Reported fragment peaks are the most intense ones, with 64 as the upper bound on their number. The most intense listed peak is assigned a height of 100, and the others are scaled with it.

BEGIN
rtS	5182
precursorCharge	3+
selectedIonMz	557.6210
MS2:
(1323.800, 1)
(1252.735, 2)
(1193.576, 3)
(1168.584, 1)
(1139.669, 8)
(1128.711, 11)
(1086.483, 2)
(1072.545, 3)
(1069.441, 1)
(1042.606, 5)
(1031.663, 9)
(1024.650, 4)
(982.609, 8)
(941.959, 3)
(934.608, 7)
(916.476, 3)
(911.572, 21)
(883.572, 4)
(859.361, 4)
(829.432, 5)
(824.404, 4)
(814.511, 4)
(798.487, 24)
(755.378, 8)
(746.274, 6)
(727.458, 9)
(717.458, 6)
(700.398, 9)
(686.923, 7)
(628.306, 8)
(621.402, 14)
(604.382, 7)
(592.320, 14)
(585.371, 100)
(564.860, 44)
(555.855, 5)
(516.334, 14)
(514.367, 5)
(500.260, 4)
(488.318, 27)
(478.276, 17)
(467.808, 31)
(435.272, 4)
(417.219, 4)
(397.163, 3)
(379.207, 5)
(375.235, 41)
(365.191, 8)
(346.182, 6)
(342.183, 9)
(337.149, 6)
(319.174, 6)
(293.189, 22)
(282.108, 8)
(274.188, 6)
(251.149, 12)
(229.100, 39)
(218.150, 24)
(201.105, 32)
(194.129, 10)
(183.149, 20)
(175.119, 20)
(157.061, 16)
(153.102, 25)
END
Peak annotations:
- y1, 175.12
- y2, 274.19
- y3, 375.24
- y4, 488.32
- y5, 585.37
- y5++, 293.19
- y6, 700.40
- y8, 916.48
- y10, 1193.58
- b4, 478.28
- b5, 592.32
- b6, 755.38
- b9, 1086.48
- b7-H2O, 824.40
- int(LHN), 365.19
Peptide call: [Carbamyl]-AILHNYSEDPITVR (0.90)
Calculated mass: 1669.8424 Da
Precursor mass error: -0.7 ppm
Intensity explained: 36%
Bond coverage: 9 of 13
Residues whose order the peaks leave open: A1-H4, S7-E8

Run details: Organism(s): Salmo salar. The sample: material: blood plasma. Proteolytic enzyme: trypsin. Acquisition was done on Q Exactive.